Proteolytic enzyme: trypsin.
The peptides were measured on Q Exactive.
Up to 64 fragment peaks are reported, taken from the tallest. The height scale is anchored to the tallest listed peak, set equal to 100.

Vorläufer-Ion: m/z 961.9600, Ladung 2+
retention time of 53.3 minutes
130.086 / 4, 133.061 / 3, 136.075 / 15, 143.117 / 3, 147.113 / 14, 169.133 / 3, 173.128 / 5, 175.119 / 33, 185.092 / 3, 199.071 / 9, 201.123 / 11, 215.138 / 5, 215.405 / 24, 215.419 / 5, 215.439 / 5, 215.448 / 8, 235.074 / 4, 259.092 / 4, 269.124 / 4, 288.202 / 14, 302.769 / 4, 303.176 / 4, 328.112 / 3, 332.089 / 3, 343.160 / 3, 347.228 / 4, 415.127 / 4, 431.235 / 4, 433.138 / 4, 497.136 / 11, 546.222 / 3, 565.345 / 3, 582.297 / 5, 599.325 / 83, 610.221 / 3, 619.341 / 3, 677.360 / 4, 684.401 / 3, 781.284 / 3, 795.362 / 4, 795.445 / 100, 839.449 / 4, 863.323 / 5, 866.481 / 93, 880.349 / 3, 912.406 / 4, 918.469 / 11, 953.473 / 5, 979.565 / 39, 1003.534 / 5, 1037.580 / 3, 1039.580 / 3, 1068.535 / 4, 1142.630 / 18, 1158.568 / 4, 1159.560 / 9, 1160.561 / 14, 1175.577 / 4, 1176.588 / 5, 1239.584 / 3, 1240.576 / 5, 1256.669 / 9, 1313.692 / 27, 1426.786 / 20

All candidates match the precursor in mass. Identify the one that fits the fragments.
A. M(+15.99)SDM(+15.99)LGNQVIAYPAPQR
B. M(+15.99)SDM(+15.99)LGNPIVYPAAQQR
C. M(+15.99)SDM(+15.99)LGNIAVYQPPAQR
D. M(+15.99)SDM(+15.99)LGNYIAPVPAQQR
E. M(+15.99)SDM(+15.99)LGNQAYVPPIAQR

D, i.e. M(+15.99)SDM(+15.99)LGNYIAPVPAQQR. Matches (b and y ions) = 10 for A, 11 for B, 10 for C, 15 for D and 10 for E.

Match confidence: firm, 99%
Ions assigned:
y7 795.45
y8 866.48
y5 599.33
y9 979.57
y1 175.12
y12 1313.69
y13 1426.79
y10 1142.63
immonium Y 136.08
b4 497.14
y11 1256.67
y5-NH3 582.30
b4-CH4SO 433.14
y2 303.18
b2 235.07
y3 431.24
b8-CH4SO 880.35
b5 610.22
b7 781.28
b5-CH4SO 546.22
b3-H2O 332.09